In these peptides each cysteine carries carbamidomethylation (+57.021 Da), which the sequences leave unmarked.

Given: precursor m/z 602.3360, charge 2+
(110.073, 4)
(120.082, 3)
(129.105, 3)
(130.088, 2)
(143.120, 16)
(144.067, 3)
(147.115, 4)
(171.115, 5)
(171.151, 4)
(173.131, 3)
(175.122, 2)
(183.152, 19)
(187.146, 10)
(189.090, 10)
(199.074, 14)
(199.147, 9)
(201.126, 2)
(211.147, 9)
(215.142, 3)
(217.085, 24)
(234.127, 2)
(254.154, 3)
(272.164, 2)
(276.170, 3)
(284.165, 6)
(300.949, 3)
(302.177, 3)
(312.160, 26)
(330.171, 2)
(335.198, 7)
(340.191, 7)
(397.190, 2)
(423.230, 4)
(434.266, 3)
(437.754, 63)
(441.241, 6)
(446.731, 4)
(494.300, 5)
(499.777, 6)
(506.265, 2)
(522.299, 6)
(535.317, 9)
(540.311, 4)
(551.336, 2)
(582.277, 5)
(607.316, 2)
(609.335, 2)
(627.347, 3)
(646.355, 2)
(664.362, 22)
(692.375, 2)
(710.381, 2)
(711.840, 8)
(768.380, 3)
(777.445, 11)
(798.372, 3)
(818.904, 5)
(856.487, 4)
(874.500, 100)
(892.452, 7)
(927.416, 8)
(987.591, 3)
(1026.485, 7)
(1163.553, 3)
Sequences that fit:
1. DTIPIETVSTK, probability 99%
Mods: none
Formula: C52H90N12O20
Theoretical neutral mass: 1202.6394 Da
Intensity explained: 73%
Observed mass: 1202.657 Da
Stretches of unproven order: D1-T2, S9-T10
Matched peaks:
(110.073, 4) [?]
(120.082, 3) [?]
(129.105, 3) [y1-H2O]
(130.088, 2) [y1-NH3]
(143.120, 16) [?]
(144.067, 3) [?]
(147.115, 4) [y1]
(171.115, 5) [?]
(171.151, 4) [?]
(173.131, 3) [internal TV-CO]
(175.122, 2) [?]
(183.152, 19) [internal IP-CO]
(187.146, 10) [internal TI-CO]
(189.090, 10) [a2]
(199.074, 14) [b2-H2O]
(199.147, 9) [?]
(201.126, 2) [internal TV]
(211.147, 9) [internal IP]
(215.142, 3) [internal TI]
(217.085, 24) [b2]
(234.127, 2) [?]
(254.154, 3) [?]
(272.164, 2) [?]
(276.170, 3) [?]
(284.165, 6) [?]
(300.949, 3) [?]
(302.177, 3) [a3]
(312.160, 26) [b3-H2O]
(330.171, 2) [b3]
(335.198, 7) [y3]
(340.191, 7) [internal PIE]
(397.190, 2) [?]
(423.230, 4) [?]
(434.266, 3) [y4]
(437.754, 63) [y8++]
(441.241, 6) [internal PIET]
(446.731, 4) [?]
(494.300, 5) [y9++]
(499.777, 6) [?]
(506.265, 2) [?]
(522.299, 6) [b5-H2O]
(535.317, 9) [y5]
(540.311, 4) [b5]
(551.336, 2) [?]
(582.277, 5) [?]
(607.316, 2) [?]
(609.335, 2) [?]
(627.347, 3) [internal PIETVS]
(646.355, 2) [y6-H2O]
(664.362, 22) [y6]
(692.375, 2) [?]
(710.381, 2) [?]
(711.840, 8) [?]
(768.380, 3) [?]
(777.445, 11) [y7]
(798.372, 3) [?]
(818.904, 5) [?]
(856.487, 4) [y8-H2O]
(874.500, 100) [y8]
(892.452, 7) [?]
(927.416, 8) [?]
(987.591, 3) [y9]
(1026.485, 7) [?]
(1163.553, 3) [?]
Likely also present: GITISTAHVEYETETR [z=3] - 171.115 -> b2, 175.122 -> y1, 272.164 -> b3, 276.170 -> y2, 506.265 -> y4, 798.372 -> y6, 927.416 -> y7, 1026.485 -> y8, 1163.553 -> y9

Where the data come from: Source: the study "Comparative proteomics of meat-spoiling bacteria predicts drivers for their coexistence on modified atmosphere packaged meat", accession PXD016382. Sample details: material: bacterial cells; medium: meat simulation medium; time: exponential growth phase. enzyme=trypsin. The peptide ions were fragmented by HCD; the mass spectrometer was Q Exactive HF-X.